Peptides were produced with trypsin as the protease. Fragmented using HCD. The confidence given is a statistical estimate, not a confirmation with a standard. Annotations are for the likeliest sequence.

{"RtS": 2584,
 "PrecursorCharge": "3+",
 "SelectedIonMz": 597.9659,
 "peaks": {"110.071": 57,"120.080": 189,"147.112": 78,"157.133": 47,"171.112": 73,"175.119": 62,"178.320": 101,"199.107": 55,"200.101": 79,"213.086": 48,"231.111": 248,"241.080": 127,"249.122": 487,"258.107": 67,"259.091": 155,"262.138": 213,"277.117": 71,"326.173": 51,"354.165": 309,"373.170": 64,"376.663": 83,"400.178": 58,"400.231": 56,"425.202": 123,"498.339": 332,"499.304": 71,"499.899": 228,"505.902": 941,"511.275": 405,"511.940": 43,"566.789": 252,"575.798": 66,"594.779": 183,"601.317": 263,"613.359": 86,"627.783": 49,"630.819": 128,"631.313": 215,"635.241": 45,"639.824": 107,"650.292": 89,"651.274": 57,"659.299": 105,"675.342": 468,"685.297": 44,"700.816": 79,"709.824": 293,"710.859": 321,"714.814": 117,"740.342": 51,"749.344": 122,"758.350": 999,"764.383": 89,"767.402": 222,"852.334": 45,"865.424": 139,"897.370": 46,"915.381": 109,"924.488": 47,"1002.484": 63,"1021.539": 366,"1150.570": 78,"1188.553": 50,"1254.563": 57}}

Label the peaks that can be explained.
y12++ 675.342, y9++ 511.275, y9 1021.539, y4 498.339, y13++ 710.859, b3-H2O 354.165, y10-H2O++ 566.789, y14++ 767.402, y11-NH3++ 631.313, b2 259.091, y11-H2O++ 630.819, b2-H2O 241.080, b4-H2O 425.202, y11++ 639.824, y5 613.359, y10++ 575.798, y1 175.119, int(AAQE) 400.178, imm H 110.071, y8 924.488, y14+++ 511.940

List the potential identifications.
EELAAQEPSSHDPILR [firm, 99%]